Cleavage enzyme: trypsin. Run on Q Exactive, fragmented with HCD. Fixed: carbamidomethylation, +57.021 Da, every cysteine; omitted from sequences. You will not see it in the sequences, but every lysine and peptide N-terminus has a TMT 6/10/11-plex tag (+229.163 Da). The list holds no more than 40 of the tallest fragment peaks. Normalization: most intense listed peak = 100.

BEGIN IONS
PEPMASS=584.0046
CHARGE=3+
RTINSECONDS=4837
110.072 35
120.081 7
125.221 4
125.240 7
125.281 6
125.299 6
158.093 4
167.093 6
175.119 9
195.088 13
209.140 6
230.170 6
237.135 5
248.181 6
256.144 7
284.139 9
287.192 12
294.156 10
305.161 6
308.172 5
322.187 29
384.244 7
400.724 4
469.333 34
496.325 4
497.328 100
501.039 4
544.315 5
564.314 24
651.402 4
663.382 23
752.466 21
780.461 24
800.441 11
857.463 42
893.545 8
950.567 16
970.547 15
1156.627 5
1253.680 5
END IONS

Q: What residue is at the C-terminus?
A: Arginine (R).

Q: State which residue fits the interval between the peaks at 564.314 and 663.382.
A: Gap: 99.068 | Match: valine (V) | Residue mass: 99.068

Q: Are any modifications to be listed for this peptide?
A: Nope.

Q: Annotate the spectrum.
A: 110.072 (imm. H); 120.081 (imm. F); 158.093 (y1-NH3+); 167.093 (GH-CO internal); 175.119 (y1+); 195.088 (GH internal); 209.140 (HV-CO internal); 230.170 (tag ion); 237.135 (HV internal); 256.144 (PW-CO internal); 284.139 (PW internal); 287.192 (b1+); 294.156 (GHV internal); 305.161 (y2-NH3+); 308.172 (LGH internal); 322.187 (y2+); 384.244 (b2+); 400.724 (y6++); 469.333 (a3+); 497.328 (b3+); 544.315 (b8++); 564.314 (y4+); 663.382 (y5+); 752.466 (a5+); 780.461 (b5+); 800.441 (y6+); 857.463 (y7+); 893.545 (b6+); 950.567 (b7+); 970.547 (y8+); 1156.627 (y9+); 1253.680 (y10+)

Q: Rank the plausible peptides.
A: GPIPWLGHVLEFR
Match probability: 0.99

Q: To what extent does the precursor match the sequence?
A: The calculated m/z comes out at 584.0049, for an error of -0.5 ppm.

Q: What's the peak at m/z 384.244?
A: The identity of the m/z 384.244 peak is b2+: the first 2 residues (GP), charge 1+.